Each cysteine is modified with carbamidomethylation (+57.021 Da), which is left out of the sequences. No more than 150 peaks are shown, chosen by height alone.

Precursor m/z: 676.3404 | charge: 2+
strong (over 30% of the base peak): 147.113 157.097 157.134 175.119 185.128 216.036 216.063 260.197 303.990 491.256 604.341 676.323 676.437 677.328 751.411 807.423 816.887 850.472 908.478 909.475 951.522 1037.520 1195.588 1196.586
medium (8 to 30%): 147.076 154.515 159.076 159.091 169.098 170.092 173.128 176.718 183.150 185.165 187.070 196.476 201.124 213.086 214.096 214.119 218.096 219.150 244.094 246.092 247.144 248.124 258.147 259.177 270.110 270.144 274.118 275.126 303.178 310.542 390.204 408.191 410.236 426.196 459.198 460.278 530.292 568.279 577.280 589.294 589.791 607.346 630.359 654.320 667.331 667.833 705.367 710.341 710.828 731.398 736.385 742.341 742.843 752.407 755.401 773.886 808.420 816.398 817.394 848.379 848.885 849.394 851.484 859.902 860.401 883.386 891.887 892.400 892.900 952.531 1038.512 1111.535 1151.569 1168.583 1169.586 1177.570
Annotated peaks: y1 +K (147.11), y2 +L (260.20), y4 +AE (460.28), y5 +F (607.35), y6 +E (736.39), y7 +A (807.42), y8 +T (908.48), y9 +E (1037.52), y11 +GT (1195.59), b2 +GV (157.10), b3 +G (214.12), b9 (892.40), y11-H2O (1177.57), y11-H2O++ (589.29), b5-H2O (426.20), parent-H2O++ (667.33), parent-NH3++ (667.83), int VGT (258.15), y11-H2O++ isotope (589.79), y7 isotope (808.42), y8 isotope (909.48), y11 isotope (1196.59)
Best candidate: GVGTETAEFAELK (very high)
Monoisotopic mass: 1350.6667 Da
Mass error: -0.3 ppm
Intensity explained: 27%
Bonds covered: 10 of 12
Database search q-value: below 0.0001
Protein: CAP-Gly domain containing linker protein 1 (CLIP1, A0A3Q1MMB2)
Position in protein: 637-649
Taxon: Bos taurus
Precursor neutral mass: 1350.666 Da

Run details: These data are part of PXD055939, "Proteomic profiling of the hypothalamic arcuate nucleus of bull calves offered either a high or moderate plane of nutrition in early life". The analysed material came from Bos taurus. Sample details: material: hypothalamic arcuate nucleus. Proteolysis: trypsin. Acquired on Q Exactive HF with HCD.